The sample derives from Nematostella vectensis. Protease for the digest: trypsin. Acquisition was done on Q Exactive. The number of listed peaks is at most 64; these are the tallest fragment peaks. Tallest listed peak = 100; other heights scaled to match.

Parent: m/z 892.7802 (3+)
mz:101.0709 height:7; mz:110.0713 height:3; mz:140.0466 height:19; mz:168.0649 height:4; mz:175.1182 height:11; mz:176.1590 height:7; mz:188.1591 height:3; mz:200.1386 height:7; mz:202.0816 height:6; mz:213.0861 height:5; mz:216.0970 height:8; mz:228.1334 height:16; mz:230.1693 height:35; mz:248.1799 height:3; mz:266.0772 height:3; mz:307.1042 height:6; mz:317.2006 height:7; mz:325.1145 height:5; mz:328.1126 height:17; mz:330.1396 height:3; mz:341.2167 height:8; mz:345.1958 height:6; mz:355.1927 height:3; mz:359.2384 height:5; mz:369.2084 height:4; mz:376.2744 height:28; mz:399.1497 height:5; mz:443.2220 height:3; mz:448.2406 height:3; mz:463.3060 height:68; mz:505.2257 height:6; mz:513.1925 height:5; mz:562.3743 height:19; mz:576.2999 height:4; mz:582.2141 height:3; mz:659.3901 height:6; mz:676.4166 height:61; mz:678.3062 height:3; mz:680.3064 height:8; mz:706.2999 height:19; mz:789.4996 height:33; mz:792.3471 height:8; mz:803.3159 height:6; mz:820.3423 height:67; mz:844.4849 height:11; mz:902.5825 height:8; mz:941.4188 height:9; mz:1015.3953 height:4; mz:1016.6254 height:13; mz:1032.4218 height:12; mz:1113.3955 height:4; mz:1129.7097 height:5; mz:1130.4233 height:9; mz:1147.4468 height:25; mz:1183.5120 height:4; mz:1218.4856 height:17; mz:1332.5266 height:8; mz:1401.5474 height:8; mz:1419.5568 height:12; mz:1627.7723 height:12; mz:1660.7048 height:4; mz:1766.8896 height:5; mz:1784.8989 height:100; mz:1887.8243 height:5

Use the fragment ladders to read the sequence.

For the precursor at m/z 892.7802 in charge state 3+, the neutral mass is 2675.319 Da.

y fragments, read from the C-terminus, starting with one water and one proton (19.018):
y1 376.2744: +357.2566 = K(+229.16)
y2 463.3060: +87.0316 = S
y3 562.3743: +99.0683 = V
y4 676.4166: +114.0423 = N
y5 789.4996: +113.0830 = L/I
y6 902.5825: +113.0829 = L/I
y7 1016.6254: +114.0429 = N
y8 1129.7097: +113.0843 = L/I
Gap between the last y ion and the whole peptide (MH+): 1546.62 = residues not identified by this step

Reading from the N-terminal end, the b series starts at a proton (1.007):
b1 345.1958: +344.1885 = D with the terminal +229.16
b2 505.2257: +160.0299 = C(+57.02)
b4 706.2999: +201.0742 = a gap (could be N + S, in either order)
b5 820.3423: +114.0424 = N
b7 1032.4218: +212.0795 = a gap (could be D + P, in either order)
b8 1147.4468: +115.0250 = D
b9 1218.4856: +71.0388 = A
b10 1332.5266: +114.0410 = N
b11 1419.5568: +87.0302 = S
b13 1660.7048: +241.1480 = a gap (could be L/I + Q, in either order)
b15 1887.8243: +227.1195 = a gap (could be A + R, or L/I + N, or Q + V, in either order)

The complement of y 1129.7097 lies 128.07 from b 1419.5568: Q

Sequence with mass gaps: (tmt)-DC(cam)<gap 201.0742>N<gap 212.0795>DANSQLNLLNVSK(tmt). L = Leu or Ile.

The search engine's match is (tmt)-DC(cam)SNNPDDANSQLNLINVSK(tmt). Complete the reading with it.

SN accounts for the 201.0742 gap (calc. 201.075).
PD accounts for the 212.0795 gap (calc. 212.080).
The whole peptide comes to 2675.323 Da, against 2675.319 measured.

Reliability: 0.99
Labelled peaks: 101.0709 is imm. Q, 200.1386 is internal-LN-CO, 202.0816 is internal-SN, 213.0861 is internal-PD, 216.0970 is internal-SQ, 228.1334 is internal-LN, 230.1693 is whole tag, 317.2006 is a1, 328.1126 is internal-PDD, 330.1396 is internal-NSQ, 341.2167 is internal-LNL, 345.1958 is b1, 376.2744 is y1, 399.1497 is internal-PDDA, 443.2220 is internal-NSQL, 463.3060 is y2, 505.2257 is b2, 513.1925 is internal-PDDAN, 562.3743 is y3, 659.3901 is y4-NH3, 676.4166 is y4, 678.3062 is a4, 706.2999 is b4, 789.4996 is y5, 792.3471 is a5, 803.3159 is b5-NH3, 820.3423 is b5, 902.5825 is y6, 1015.3953 is b7-NH3, 1016.6254 is y7, 1032.4218 is b7, 1129.7097 is y8, 1130.4233 is b8-NH3, 1147.4468 is b8, 1218.4856 is b9, 1332.5266 is b10, 1401.5474 is b11-H2O, 1419.5568 is b11, 1660.7048 is b13, 1887.8243 is b15